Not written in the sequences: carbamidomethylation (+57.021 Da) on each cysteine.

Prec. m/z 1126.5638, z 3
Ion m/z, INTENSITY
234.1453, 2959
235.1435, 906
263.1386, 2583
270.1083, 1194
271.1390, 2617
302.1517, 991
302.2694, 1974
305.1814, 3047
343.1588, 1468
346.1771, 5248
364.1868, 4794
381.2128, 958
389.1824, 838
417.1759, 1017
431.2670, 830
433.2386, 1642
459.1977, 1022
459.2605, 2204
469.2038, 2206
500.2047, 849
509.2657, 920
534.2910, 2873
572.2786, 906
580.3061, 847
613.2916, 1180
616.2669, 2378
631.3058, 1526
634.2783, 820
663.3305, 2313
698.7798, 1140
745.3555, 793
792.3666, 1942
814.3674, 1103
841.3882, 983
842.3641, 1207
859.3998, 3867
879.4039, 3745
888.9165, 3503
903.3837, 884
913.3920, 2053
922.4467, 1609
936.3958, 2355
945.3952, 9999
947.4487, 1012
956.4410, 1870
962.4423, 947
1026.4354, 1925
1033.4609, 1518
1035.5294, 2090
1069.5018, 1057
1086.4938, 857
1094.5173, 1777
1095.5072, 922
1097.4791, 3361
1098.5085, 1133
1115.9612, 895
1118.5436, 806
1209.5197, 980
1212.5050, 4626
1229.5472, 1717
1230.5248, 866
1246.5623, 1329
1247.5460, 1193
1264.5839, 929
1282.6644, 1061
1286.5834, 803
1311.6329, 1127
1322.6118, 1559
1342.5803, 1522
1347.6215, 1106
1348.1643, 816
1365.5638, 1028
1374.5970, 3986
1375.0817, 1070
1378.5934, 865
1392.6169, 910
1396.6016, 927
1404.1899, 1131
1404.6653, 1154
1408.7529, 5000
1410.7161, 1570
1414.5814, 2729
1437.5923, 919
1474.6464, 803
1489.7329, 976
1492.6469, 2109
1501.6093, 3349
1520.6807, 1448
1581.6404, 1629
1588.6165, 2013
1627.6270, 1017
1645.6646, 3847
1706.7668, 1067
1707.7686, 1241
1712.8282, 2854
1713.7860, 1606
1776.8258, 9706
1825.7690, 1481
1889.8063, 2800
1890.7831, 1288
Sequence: AAQMGILAM(ox)MVHEQLSNQPYIINDLAGAAYK (prob. 50%); else AAQMGILAMM(ox)VHEQLSNQPYIINDLAGAAYK (prob. 40%)
Organism: Ectocarpus siliculosus
Fragment matches (top candidate): b3 271.14, y3-NH3 364.19, y3 381.21, b5 459.20, y5 509.27, b6 572.28, y6 580.31, y9 922.45, y10 1035.53, y23++ 1311.63, y13 1408.75

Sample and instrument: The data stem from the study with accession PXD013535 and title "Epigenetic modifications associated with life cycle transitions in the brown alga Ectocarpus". Organism of origin: Ectocarpus siliculosus. Conditions of this sample: strain: Ec32; material: histones from isolated nuclei; extract: acid-extracted histones, SDS-PAGE gel band, protease digest. Digestion was done with trypsin. Mass spectrometer: Q Exactive HF-X. Fragmentation method: HCD.